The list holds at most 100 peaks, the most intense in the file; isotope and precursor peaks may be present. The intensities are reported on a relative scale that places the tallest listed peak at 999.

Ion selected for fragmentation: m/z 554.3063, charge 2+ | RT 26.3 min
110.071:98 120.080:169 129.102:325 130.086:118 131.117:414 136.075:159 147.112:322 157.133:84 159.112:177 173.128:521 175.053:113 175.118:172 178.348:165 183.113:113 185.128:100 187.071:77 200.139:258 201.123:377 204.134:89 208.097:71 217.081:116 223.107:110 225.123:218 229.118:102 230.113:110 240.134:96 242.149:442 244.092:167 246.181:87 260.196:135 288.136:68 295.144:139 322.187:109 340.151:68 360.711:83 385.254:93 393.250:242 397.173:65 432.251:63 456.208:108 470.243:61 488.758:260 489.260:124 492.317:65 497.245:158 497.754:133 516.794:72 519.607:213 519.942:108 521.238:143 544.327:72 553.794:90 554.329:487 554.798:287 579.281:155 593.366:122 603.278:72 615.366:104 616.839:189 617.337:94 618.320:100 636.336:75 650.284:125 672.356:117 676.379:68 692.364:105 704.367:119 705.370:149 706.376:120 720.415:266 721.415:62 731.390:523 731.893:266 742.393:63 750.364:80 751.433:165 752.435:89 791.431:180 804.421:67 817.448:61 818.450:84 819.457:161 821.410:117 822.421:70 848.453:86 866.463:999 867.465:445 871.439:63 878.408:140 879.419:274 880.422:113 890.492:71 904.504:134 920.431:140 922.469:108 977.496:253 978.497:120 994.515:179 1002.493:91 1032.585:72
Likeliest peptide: LQDGTTVFVK
Match probability: 99%
Also possible: none
Calculated monoisotopic mass: 1106.5972 Da
Bond coverage: 8 of 9
Interpreted peaks: 866.463: y8+, 867.465: y8+ 13C, 242.149: b2+, 129.102: y1-H2O+, 147.112: y1+, 488.758: y9-H2O++, 977.496: y9-NH3+, 393.250: y3+, 225.123: b2-NH3+, 994.515: y9+, 120.080: immonium F, 751.433: y7+, 489.260: y9-H2O++ 13C, 593.366: y5+, 978.497: y9-NH3+ 13C, 130.086: y1-NH3+, 752.435: y7+ 13C, 246.181: y2+, 848.453: y8-H2O+, 340.151: b3-NH3+, 397.173: b4-NH3+, 492.317: y4+

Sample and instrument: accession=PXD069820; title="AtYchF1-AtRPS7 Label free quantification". This sample is of Arabidopsis thaliana origin. The sample: material: whole seedlings; time: 11 days old. The protein sample was treated with trypsin for digestion. Spectra were acquired by HCD fragmentation; the instrument was Orbitrap Fusion Lumos.